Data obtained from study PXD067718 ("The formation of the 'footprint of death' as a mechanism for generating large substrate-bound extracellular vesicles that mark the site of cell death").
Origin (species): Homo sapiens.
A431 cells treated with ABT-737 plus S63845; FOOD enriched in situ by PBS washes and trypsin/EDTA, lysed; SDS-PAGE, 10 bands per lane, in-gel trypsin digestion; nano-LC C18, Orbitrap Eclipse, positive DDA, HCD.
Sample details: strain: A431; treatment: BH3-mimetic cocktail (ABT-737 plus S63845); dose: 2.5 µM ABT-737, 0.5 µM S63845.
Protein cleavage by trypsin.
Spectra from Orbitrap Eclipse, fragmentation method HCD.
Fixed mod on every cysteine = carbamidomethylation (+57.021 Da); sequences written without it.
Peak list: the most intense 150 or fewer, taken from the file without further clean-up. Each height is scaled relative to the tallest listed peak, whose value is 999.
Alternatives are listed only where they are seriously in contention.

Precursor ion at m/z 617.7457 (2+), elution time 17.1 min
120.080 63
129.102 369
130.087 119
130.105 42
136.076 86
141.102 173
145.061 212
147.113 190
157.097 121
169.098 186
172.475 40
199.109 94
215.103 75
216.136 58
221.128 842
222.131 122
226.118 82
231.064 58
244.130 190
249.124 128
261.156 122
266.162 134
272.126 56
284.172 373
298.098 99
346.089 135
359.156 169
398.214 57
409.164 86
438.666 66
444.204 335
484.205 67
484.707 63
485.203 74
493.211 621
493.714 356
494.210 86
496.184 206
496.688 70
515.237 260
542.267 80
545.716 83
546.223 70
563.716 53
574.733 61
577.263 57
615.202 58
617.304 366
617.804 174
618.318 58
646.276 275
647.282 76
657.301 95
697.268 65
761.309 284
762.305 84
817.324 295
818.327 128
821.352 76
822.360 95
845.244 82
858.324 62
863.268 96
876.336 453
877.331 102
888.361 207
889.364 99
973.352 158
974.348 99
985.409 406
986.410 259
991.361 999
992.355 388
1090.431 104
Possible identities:
- SGVDDDMACHK (99%)
Modifications: only the fixed ones
Molecular formula: C47H75N15O20S2
Mass error: +1.2 ppm
Intensity explained: 48%
Cleavages seen: 9 of 10
Protein's organism: Homo sapiens
Precursor neutral mass: 1233.477 Da
Specificity: one end was not made by the enzyme
Order not fixed by the main ion series: S1-G2
Ions assigned:
129.102 → y1-H2O+
130.087 → y1-NH3+
130.105 → y1-H2O+ isotope
145.061 → b2+
147.113 → y1+
157.097 → internal GV
215.103 → internal VD
216.136 → a3+
226.118 → b3-H2O+
244.130 → b3+
266.162 → y2-H2O+
272.126 → internal GVD
284.172 → y2+
298.098 → internal CH
346.089 → internal DDD
359.156 → b4+
438.666 → y7++
444.204 → y3+
496.184 → y8++
496.688 → y8++ isotope
515.237 → y4+
545.716 → y9++
546.223 → y9++ isotope
646.276 → y5+
647.282 → y5+ isotope
761.309 → y6+
858.324 → y7-H2O+
876.336 → y7+
877.331 → y7+ isotope
973.352 → y8-H2O+
974.348 → y8-H2O+ isotope
991.361 → y8+
1090.431 → y9+